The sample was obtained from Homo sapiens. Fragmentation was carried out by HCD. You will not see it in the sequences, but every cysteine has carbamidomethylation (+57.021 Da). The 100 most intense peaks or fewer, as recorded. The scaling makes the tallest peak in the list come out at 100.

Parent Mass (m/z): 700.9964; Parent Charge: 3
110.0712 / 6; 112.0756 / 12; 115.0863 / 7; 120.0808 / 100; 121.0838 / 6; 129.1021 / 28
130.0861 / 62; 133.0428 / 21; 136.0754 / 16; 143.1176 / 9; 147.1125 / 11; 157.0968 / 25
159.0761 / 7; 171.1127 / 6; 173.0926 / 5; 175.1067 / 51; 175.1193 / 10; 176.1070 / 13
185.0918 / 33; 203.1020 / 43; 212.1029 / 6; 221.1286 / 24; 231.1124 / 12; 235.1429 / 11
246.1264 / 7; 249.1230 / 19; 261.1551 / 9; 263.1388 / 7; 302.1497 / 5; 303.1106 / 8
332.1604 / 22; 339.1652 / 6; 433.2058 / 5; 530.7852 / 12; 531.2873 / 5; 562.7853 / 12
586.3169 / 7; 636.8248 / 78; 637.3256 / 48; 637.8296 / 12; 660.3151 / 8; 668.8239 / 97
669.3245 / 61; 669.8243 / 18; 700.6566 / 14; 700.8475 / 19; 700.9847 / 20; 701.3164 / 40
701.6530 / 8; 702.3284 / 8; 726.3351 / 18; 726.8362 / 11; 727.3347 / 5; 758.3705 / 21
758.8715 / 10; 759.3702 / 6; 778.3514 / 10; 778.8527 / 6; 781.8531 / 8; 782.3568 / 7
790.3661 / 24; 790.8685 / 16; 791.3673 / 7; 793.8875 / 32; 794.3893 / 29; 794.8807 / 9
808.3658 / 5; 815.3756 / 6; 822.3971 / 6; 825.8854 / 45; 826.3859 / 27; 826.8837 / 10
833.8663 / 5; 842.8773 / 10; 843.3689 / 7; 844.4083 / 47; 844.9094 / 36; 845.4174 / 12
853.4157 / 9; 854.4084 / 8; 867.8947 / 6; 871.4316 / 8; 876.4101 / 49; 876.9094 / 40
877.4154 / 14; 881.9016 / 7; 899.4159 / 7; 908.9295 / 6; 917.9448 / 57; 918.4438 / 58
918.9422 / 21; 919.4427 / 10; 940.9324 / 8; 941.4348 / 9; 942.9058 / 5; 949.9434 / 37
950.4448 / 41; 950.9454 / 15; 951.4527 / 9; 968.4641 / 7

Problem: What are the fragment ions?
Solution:
* 175.1193 = y1 +R
* 968.4641 = y7
* 562.7853 = y8++ +R
* 668.8239 = y10++ +PD
* 726.3351 = y11++ +D
* 790.3661 = y12++ +Q
* 825.8854 = y13++ +A
* 876.4101 = y14++ +T
* 949.9434 = y15++ +F
* 203.1020 = b2 +TT
* 530.7852 = y8-CH4SO++
* 636.8248 = y10-CH4SO++
* 660.3151 = y10-NH3++
* 758.3705 = y12-CH4SO++
* 781.8531 = y12-NH3++
* 793.8875 = y13-CH4SO++
* 844.4083 = y14-CH4SO++
* 867.8947 = y14-NH3++
* 917.9448 = y15-CH4SO++
* 940.9324 = y15-H2O++
* 185.0918 = b2-H2O
* 332.1604 = b3-H2O
* 433.2058 = b4-H2O
* 175.1067 = a2
* 173.0926 = int TA
* 221.1286 = int TF-CO
* 231.1124 = int TF-H2O
* 249.1230 = int TF
* 120.0808 = imm(F)
* 136.0754 = imm(Y)
* 121.0838 = imm(F) isotope
* 531.2873 = y8-CH4SO++ isotope
* 637.3256 = y10-CH4SO++ isotope
* 637.8296 = y10-CH4SO++ 2nd isotope
* 669.3245 = y10++ isotope
* 669.8243 = y10++ 2nd isotope
* 726.8362 = y11++ isotope
* 727.3347 = y11++ 2nd isotope
* 758.8715 = y12-CH4SO++ isotope
* 759.3702 = y12-CH4SO++ 2nd isotope
* 782.3568 = y12-NH3++ isotope
* 790.8685 = y12++ isotope
* 791.3673 = y12++ 2nd isotope
* 794.3893 = y13-CH4SO++ isotope
* 826.3859 = y13++ isotope
* 826.8837 = y13++ 2nd isotope
* 844.9094 = y14-CH4SO++ isotope
* 845.4174 = y14-CH4SO++ 2nd isotope
* 876.9094 = y14++ isotope
* 877.4154 = y14++ 2nd isotope
* 918.4438 = y15-CH4SO++ isotope
* 918.9422 = y15-CH4SO++ 2nd isotope
* 919.4427 = y15-CH4SO++ 3rd isotope
* 941.4348 = y15-H2O++ isotope
* 950.4448 = y15++ isotope
* 950.9454 = y15++ 2nd isotope
* 951.4527 = y15++ 3rd isotope

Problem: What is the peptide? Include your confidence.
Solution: TTFTAQDPDRYM(ox)QQNIR
Est. probability: 99%

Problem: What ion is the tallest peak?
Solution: The peak at m/z 120.0808 is imm(F): the immonium ion of phenylalanine.

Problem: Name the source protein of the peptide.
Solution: Cadherin-2 (CDH2, P19022), residues 517 to 533.

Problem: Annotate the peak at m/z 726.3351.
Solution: That's y11++ at m/z 726.3351, in other words the last 11 residues (DPDRYMQQNIR), charge 2+.

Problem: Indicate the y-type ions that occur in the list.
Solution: y1, y7, y8, y10, y11, y12, y13, y14 and y15.